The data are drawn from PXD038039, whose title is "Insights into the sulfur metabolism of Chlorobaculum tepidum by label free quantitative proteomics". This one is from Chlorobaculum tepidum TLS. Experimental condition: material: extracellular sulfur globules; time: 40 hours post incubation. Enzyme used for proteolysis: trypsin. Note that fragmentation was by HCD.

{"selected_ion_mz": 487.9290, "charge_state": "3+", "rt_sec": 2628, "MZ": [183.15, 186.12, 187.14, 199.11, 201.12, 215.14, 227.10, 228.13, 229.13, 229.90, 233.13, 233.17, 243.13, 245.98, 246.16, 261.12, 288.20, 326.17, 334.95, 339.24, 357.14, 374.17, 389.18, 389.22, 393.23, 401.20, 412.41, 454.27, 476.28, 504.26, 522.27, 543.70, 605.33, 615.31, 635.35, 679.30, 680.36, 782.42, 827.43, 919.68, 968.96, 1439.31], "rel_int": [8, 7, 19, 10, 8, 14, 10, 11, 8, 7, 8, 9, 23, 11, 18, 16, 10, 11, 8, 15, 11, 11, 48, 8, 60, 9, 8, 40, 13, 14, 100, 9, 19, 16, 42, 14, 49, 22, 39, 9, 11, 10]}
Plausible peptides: {"KPLDPEFLEFAR": "near certain"}
Mods: none
Chemical formula: C69H104N16O19
Error: -0.8 ppm
Bond coverage: 7 of 11
Organism: Chlorobaculum tepidum
Measured neutral mass: 1460.765 Da
Explained peaks: 199.11 internal PE-CO, 215.14 internal LE-CO, 227.10 internal PE, 229.13 y2-NH3+, 243.13 internal LE, 246.16 y2+, 326.17 internal PLD, 339.24 b3+, 374.17 internal PEF, 393.23 y3+, 454.27 b4+, 504.26 y4-H2O+, 522.27 y4+, 635.35 y5+, 680.36 b6+, 782.42 y6+, 827.43 b7+